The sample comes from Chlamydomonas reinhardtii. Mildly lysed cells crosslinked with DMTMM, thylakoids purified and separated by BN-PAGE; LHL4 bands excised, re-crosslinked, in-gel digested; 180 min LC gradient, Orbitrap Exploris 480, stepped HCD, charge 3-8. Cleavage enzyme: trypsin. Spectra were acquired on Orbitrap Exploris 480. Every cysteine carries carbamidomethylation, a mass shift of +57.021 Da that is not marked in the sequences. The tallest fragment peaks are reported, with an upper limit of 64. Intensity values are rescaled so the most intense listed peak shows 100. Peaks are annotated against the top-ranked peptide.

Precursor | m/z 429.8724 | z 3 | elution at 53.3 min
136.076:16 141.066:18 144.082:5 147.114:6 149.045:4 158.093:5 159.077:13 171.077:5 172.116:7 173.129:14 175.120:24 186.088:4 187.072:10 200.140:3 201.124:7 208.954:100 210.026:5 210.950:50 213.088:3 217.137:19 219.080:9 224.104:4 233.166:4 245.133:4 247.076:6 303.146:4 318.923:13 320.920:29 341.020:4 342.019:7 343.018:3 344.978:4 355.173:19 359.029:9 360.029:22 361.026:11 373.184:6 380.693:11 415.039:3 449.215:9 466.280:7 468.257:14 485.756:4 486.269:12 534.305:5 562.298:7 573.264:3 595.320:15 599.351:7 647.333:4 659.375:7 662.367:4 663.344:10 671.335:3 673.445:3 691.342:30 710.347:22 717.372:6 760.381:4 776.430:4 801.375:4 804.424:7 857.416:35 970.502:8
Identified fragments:
- imm(Y), 136.076
- y(1)-NH3, 158.093
- a(2), 159.077
- y(1), 175.120
- b(2), 187.072
- y(3), 466.280
- y(7)++, 485.756
- y(4), 595.320
- y(5), 710.347
- y(6), 857.416
- y(7), 970.502
Proposed sequence: ADMIFDEYKR
ID confidence: 0.99
Intensity explained: 22%
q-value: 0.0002
From protein: Uncharacterized protein (CHLRE_07g340200v5, A8ITK6)
Protein's organism: Chlamydomonas reinhardtii